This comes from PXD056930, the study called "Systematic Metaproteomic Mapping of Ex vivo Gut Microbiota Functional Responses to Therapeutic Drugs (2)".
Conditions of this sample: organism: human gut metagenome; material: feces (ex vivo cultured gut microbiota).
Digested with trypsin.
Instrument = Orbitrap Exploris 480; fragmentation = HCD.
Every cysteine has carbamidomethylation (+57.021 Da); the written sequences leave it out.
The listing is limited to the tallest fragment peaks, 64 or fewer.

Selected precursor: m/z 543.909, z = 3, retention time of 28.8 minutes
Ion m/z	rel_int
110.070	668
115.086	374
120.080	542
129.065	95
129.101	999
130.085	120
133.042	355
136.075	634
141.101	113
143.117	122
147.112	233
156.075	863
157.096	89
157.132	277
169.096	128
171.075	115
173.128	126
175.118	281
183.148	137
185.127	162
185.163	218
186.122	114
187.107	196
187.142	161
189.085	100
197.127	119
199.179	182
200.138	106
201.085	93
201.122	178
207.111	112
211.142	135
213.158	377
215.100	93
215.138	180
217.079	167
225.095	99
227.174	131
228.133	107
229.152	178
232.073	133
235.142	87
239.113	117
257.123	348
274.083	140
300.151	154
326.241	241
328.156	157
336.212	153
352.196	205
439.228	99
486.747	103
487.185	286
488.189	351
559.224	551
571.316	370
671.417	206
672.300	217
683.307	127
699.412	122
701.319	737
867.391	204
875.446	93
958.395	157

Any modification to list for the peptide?
Negative.

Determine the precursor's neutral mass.
Computed: 1628.705 Da. Method: (m/z − 1.00728) × 3.

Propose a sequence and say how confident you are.
1. TIHSFDPCLACATH | 99%

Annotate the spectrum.
y1: 156.075
b6: 701.319
imm(H): 110.070
y5: 559.224
imm(F): 120.080
imm(C(cam)): 133.042
y4: 488.189
y2: 257.123
y6: 672.300
b3: 352.196
b2: 215.138
a2: 187.142
y3: 328.156
b8: 958.395
b6-H2O: 683.307
b2-H2O: 197.127
y2-H2O: 239.113
b4: 439.228
y2++: 129.065

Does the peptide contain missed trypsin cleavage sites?
No.

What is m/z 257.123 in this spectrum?
m/z 257.123: y2, the last 2 residues (TH), charge 1+.

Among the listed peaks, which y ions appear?
y1, y2, y3, y4, y5 and y6.